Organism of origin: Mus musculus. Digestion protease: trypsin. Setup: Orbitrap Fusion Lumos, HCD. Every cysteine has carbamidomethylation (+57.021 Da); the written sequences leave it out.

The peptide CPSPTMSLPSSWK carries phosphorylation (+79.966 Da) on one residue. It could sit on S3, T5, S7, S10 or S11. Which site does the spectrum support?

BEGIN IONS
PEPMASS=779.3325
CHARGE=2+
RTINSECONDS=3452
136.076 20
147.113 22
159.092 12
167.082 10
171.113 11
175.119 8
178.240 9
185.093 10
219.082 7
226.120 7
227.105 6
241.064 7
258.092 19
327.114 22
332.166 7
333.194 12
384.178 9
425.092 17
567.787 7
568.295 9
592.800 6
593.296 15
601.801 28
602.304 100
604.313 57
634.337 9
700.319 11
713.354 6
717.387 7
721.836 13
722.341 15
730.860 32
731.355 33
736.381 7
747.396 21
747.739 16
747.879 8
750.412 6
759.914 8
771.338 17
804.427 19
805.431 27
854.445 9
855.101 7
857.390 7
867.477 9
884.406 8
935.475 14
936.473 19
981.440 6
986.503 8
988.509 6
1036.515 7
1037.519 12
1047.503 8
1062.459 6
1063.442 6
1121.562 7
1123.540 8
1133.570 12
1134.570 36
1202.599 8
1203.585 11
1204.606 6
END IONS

The modification lies on S3, hence CPS[Phospho]PTMSLPSSWK. b3 at 425.092, y9 at 1036.515 and y10 at 1133.570: consistent with S3, not with T5. Modification at S3 explains b3 at 425.092, y7 at 804.427 and y8 at 935.475; modification at S7 does not. Take b3 at 425.092, y5 at 604.313 and y7 at 804.427: this evidence fits S3 and not S10.

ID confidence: 0.99
Assigned peaks: 147.11 y1, 159.09 immonium W, 258.09 b2, 327.11 b3-H3PO4, 332.17 internal MSL, 333.19 y2, 425.09 b3, 601.80 y11-H3PO4 2+, 604.31 y5, 717.39 y6, 804.43 y7, 935.48 y8, 1036.52 y9, 1133.57 y10, 1202.60 y11-H3PO4